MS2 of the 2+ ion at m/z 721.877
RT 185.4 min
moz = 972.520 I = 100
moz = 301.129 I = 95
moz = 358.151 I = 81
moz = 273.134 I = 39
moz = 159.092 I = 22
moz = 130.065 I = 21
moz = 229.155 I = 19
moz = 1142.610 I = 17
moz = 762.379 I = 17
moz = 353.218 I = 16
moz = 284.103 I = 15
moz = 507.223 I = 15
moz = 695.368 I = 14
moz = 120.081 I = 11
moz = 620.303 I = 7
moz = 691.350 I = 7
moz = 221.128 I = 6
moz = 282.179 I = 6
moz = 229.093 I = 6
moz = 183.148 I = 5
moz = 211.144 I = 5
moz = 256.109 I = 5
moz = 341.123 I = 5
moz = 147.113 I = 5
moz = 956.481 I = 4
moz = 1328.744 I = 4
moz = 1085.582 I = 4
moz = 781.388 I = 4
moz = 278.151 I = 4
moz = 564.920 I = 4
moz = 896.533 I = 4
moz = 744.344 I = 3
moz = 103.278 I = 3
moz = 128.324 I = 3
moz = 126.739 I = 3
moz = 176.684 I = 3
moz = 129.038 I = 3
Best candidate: NWGLPIAAINDMK [99%]
Mods: none; Elemental formula: C65H103N17O18S; Monoisotopic mass: 1441.7388 Da; Explained intensity: 79%; Bond coverage: 9 of 12; Protein match: Mitochondrial pyruvate carrier 1 (MPC1, Q9Y5U8); Precursor neutral mass: 1441.739 Da
Labelled peaks:
moz = 972.520 I = 100 id = y9
moz = 301.129 I = 95 id = b2
moz = 358.151 I = 81 id = b3
moz = 273.134 I = 39 id = a2
moz = 159.092 I = 22 id = imm. W
moz = 130.065 I = 21 id = unknown
moz = 229.155 I = 19 id = unknown
moz = 1142.610 I = 17 id = y11
moz = 762.379 I = 17 id = y7
moz = 353.218 I = 16 id = PIAA internal
moz = 284.103 I = 15 id = b2-17
moz = 507.223 I = 15 id = y4
moz = 695.368 I = 14 id = unknown
moz = 120.081 I = 11 id = unknown
moz = 620.303 I = 7 id = y5
moz = 691.350 I = 7 id = y6
moz = 221.128 I = 6 id = unknown
moz = 282.179 I = 6 id = PIA internal
moz = 229.093 I = 6 id = unknown
moz = 183.148 I = 5 id = LP-28 internal
moz = 211.144 I = 5 id = LP internal
moz = 256.109 I = 5 id = unknown
moz = 341.123 I = 5 id = b3-17
moz = 147.113 I = 5 id = y1
moz = 956.481 I = 4 id = unknown
moz = 1328.744 I = 4 id = unknown
moz = 1085.582 I = 4 id = unknown
moz = 781.388 I = 4 id = unknown
moz = 278.151 I = 4 id = y2
moz = 564.920 I = 4 id = unknown
moz = 896.533 I = 4 id = unknown
moz = 744.344 I = 3 id = unknown
moz = 103.278 I = 3 id = unknown
moz = 128.324 I = 3 id = unknown
moz = 126.739 I = 3 id = unknown
moz = 176.684 I = 3 id = unknown
moz = 129.038 I = 3 id = unknown

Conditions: Sampled organism(s): Homo sapiens. Experimental condition: method: Q Exactive, LC-MS/MS. Fragmentation = HCD.